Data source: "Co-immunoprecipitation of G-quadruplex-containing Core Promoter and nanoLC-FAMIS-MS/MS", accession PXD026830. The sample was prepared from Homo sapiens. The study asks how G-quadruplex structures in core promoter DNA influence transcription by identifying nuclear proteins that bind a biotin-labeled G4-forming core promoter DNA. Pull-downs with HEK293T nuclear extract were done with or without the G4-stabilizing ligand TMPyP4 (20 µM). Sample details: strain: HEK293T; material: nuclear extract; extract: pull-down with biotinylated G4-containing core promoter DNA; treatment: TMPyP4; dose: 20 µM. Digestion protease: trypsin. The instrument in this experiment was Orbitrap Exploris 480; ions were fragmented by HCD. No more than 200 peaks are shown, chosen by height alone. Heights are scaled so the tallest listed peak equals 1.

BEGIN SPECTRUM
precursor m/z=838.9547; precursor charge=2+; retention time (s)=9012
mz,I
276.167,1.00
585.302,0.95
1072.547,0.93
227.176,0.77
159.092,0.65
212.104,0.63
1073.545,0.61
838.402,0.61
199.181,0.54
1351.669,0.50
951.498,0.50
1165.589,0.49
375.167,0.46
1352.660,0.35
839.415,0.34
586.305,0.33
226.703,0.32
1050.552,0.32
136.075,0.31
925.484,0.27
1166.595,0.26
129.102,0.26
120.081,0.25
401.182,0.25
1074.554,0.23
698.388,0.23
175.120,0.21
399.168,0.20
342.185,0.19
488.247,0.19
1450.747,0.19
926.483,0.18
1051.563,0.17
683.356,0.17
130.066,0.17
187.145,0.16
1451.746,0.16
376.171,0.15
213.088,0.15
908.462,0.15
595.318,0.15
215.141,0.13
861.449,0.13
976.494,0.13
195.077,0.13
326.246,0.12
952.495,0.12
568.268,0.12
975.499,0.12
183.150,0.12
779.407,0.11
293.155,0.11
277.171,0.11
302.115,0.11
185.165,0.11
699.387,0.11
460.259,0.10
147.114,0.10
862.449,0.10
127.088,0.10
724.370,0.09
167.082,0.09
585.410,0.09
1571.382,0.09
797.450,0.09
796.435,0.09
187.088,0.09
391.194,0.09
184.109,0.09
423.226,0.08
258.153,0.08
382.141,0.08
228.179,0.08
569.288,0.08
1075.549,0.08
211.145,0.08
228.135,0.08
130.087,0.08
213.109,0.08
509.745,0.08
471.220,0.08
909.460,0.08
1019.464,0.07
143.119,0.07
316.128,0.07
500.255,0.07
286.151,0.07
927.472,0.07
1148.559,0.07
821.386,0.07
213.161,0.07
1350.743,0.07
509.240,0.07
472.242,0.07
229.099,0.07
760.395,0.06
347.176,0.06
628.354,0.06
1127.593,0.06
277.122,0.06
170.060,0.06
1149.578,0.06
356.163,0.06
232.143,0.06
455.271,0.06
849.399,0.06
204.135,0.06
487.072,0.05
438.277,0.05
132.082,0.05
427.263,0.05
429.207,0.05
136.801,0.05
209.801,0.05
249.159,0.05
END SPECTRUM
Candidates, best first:
1. IIVWDVINESGLYR [secure]
PTMs: none | Chemical formula: C78H121N19O22 | Precursor mass error: +0.9 ppm | Matched intensity: 29% | Cleavages seen: 8 of 13 | From protein: WD repeat-containing protein 3 (WDR3, Q9UNX4) | Taxon: Homo sapiens | Measured neutral mass: 1675.895 Da
Fragment ions:
mz,ion
175.120,y1
595.318,y5
724.370,y6
951.498,y8
1050.552,y9
1165.589,y10
1351.669,y11
1450.747,y12
227.176,b2
326.246,b3
821.386,y7-NH3
1148.559,y10-NH3
199.181,a2
401.182,VWD internal
500.255,VWDV internal
136.075,Y immonium
159.092,W immonium
228.179,b2 isotope
952.495,y8 isotope
1051.563,y9 isotope
1166.595,y10 isotope
1451.746,y12 isotope